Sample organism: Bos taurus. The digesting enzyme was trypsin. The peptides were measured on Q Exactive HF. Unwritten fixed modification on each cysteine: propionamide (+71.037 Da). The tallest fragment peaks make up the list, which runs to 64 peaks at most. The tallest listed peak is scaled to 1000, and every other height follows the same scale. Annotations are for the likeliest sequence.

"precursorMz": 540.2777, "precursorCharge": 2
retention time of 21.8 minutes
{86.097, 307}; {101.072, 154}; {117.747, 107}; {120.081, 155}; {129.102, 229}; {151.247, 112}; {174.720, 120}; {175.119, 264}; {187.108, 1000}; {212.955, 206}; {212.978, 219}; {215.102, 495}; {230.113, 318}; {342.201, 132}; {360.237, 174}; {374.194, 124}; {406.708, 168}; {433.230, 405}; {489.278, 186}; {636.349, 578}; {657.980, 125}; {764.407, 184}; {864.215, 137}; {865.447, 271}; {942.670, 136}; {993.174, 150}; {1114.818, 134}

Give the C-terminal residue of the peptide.
R (arginine).

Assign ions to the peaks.
m/z 187.108: a2+
m/z 636.349: y5+
m/z 215.102: b2+
m/z 433.230: y7++
m/z 230.113: internal-TQ
m/z 865.447: y7+
m/z 175.119: y1+
m/z 489.278: y4+
m/z 764.407: y6+
m/z 360.237: y3+
m/z 120.081: immonium F
m/z 101.072: immonium Q
m/z 374.194: y6-NH3++

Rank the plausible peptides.
DVTQFEGKR, firm

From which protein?
Queuosine 5'-phosphate N-glycosylase/hydrolase (QNG1, Q1JP73), residues 194 to 202.